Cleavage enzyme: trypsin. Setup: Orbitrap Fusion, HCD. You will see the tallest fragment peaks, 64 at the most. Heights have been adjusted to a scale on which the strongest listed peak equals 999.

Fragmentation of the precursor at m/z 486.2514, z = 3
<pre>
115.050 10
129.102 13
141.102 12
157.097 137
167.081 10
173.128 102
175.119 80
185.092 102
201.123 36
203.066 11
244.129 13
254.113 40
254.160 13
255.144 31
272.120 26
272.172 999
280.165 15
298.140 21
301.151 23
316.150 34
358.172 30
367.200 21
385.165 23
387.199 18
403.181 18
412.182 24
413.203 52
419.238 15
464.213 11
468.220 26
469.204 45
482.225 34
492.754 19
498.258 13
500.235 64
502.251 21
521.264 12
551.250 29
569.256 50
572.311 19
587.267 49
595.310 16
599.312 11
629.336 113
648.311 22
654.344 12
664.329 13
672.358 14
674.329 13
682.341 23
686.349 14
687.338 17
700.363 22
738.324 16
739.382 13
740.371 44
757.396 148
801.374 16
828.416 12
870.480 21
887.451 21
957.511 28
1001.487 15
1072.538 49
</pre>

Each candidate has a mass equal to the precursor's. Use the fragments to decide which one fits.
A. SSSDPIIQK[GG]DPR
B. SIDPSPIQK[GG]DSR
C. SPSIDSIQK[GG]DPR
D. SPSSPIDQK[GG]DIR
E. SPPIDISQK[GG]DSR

(C)

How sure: 99%
Peak identities: 157.097 a2, 167.081 b2-H2O, 173.128 int. SI-CO, 175.119 y1, 185.092 b2, 201.123 int. SI, 203.066 int. DS, 244.129 a3, 254.113 b3-H2O, 254.160 y2-H2O, 255.144 y2-NH3, 272.172 y2, 298.140 int. SID-H2O, 316.150 int. SID, 358.172 int. K[GG]D, 367.200 b4-H2O, 387.199 y3, 403.181 int. SIDS, 413.203 int. PSID, 482.225 b5-H2O, 500.235 b5, 569.256 b6-H2O, 587.267 b6, 599.312 int. IQK[GG]D, 629.336 y4, 682.341 b7-H2O, 739.382 y5-H2O, 740.371 y5-NH3, 757.396 y5, 828.416 b8, 870.480 y6, 957.511 y7, 1072.538 y8